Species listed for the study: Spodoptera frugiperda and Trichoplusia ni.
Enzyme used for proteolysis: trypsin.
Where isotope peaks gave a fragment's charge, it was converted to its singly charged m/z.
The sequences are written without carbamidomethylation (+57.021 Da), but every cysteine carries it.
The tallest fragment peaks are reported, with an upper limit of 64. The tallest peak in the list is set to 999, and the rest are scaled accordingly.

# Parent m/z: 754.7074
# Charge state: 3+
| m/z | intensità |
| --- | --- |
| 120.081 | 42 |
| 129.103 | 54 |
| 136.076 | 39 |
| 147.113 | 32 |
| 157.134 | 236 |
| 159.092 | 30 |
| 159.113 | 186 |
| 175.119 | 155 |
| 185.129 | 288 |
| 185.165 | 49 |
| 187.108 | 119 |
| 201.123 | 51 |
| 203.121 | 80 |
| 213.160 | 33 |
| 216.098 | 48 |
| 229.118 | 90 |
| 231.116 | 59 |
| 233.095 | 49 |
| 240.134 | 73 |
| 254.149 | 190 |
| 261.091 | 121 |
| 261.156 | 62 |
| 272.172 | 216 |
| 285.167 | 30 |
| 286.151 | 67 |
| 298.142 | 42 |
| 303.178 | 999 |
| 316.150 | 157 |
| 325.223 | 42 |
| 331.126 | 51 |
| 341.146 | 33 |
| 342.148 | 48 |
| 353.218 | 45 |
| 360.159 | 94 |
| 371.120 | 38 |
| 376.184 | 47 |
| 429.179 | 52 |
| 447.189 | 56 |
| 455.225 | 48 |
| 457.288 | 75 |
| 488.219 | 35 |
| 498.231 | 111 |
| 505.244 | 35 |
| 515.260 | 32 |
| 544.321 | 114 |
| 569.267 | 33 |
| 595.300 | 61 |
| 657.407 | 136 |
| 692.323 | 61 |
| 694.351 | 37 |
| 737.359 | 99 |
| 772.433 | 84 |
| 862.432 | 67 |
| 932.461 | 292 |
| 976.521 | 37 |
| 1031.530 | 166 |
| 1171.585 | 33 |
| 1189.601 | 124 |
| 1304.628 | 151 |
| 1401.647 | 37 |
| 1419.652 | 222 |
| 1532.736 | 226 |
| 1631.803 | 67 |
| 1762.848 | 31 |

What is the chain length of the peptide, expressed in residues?
Peptide length = 21 residues.

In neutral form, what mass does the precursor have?
2261.100 Da, i.e. (m/z − 1.00728) × 3.

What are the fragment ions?
y1 +R (175.119) | y2 +P (272.172) | y4 +GK (457.288) | y5 +S (544.321) | y6 +L (657.407) | y7 +D (772.433) | y8 +C (932.461) | y9 +V (1031.530) | y11 +GT (1189.601) | y11^2+ (595.300) | y12 +D (1304.628) | y13 +D (1419.652) | y14 +L (1532.736) | y15 +V (1631.803) | y16 +M (1762.848) | b2 +LA (185.129) | y11-H2O (1171.585) | y13-H2O (1401.647) | b3-H2O (254.149) | b4-H2O (353.218) | a2 (157.134) | int SV-CO (159.113) | int VL-CO (185.165) | int SV (187.108) | int TV (201.123) | int MV-CO (203.121) | int VL (213.160) | int VE (229.118) | int MV (231.116) | int EM-CO (233.095) | int EM (261.091) | int SVE-H2O (298.142) | int SVE (316.150) | int VEM-H2O (342.148) | int VEM (360.159) | int SVEM (447.189) | int VCDL (488.219)

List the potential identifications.
LASVEMVLDDGTVCDLSGKPR
Probability: 99%